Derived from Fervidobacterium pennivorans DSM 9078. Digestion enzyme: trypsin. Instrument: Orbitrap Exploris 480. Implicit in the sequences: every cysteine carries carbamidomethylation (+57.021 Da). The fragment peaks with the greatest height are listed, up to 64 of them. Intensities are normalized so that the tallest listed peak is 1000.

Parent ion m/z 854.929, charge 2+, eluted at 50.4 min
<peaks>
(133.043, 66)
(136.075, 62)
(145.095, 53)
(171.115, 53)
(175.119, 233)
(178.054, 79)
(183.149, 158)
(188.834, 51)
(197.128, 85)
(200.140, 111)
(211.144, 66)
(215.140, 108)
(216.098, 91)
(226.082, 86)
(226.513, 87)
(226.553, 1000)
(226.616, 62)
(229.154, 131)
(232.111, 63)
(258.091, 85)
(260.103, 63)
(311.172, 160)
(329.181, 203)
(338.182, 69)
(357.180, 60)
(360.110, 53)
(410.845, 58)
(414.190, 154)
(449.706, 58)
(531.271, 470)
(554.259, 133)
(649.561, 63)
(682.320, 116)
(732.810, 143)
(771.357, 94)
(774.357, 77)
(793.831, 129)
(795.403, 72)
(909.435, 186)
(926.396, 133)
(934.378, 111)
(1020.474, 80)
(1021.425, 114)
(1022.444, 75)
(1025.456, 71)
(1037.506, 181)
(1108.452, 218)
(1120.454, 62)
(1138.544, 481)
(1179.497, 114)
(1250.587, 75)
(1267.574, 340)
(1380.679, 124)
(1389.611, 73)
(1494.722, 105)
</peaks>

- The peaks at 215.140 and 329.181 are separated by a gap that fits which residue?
  Measured gap 114.041 versus residue mass 114.043: a match to asparagine (N).

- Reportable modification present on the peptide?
  No.

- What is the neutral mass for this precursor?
  Neutral mass = 2 × (m/z − 1.00728) = 1707.843 Da.

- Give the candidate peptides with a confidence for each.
  LTNLETQNLQSEYR [99%]

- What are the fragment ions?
  175.12 is y1 | 338.18 is y2 | 554.26 is y4 | 682.32 is y5 | 795.40 is y6 | 909.44 is y7 | 1037.51 is y8 | 1138.54 is y9 | 1267.57 is y10 | 1380.68 is y11 | 1494.72 is y12 | 215.14 is b2 | 329.18 is b3 | 1020.47 is y8-NH3 | 1250.59 is y10-NH3 | 197.13 is b2-H2O | 311.17 is b3-H2O | 357.18 is internal-NLE | 136.08 is immonium Y